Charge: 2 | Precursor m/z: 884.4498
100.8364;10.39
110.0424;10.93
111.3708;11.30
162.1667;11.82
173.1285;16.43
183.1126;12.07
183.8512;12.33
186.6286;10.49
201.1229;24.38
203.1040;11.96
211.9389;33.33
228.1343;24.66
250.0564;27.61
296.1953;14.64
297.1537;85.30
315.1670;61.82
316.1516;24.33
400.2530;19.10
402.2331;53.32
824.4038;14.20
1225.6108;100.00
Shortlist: {"GGISIDPYTNYGKPGTK": "90%"}
Elemental formula: C79H122N20O26
Calculated monoisotopic mass: 1766.8839 Da
Mass error: +0.6 ppm
Intensity explained: 68%
Bonds covered: 4 of 16
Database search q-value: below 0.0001
Protein match: NADPH-dependent 7-cyano-7-deazaguanine reductase (queF, O31678)
Location: 127-143
Observed mass: 1766.885 Da
Fragment assignments:
  173.1285 internal IS-CO
  183.1126 internal IS-H2O
  201.1229 internal IS
  228.1343 b3
  297.1537 b4-H2O
  315.1670 b4
  316.1516 internal SID
  402.2331 y4
  1225.6108 y11

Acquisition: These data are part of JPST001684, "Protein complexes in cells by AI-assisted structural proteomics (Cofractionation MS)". Sampled organism(s): Bacillus subtilis subsp. subtilis str. 168. Sample details: strain: 168. The digest was prepared with trypsin. Acquired on Q Exactive.